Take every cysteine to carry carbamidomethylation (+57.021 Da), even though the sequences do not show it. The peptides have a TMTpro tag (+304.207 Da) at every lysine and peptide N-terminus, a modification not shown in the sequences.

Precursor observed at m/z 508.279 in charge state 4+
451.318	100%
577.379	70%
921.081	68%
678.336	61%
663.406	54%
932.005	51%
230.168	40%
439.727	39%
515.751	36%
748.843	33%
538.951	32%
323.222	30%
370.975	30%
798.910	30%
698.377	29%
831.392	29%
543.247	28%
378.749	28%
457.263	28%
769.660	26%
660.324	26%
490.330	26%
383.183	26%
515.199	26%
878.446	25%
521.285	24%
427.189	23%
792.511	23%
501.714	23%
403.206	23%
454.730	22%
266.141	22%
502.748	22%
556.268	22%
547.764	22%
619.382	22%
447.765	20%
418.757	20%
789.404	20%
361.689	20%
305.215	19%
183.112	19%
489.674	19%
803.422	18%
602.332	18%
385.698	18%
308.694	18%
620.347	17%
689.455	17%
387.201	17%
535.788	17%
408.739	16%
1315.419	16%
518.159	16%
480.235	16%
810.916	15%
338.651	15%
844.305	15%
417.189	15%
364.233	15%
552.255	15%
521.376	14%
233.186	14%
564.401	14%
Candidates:
- DEELSCTVVELK (99%)
Modifications: only the fixed ones; Chemical formula: C75[13C]14H150N16[15N]4O30S; Theoretical neutral mass: 2029.0899 Da; Intensity explained: 13%; Order taken from the database: D1-L4, C6-V8, V9-E10
Annotation:
451.318,y1
564.401,y2
792.511,y4
620.347,y8^2
878.446,b5
521.285,a2
305.215,tag ion

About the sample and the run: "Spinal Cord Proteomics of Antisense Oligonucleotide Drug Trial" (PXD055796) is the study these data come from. The sample was taken from Homo sapiens. Experimental condition: run type: fraction series; material: spinal cord tissue; extract: high-pH reversed-phase peptide fraction; fraction: 55. The proteins had been digested by trypsin. Precursors were fragmented using HCD; instrument: Orbitrap Astral.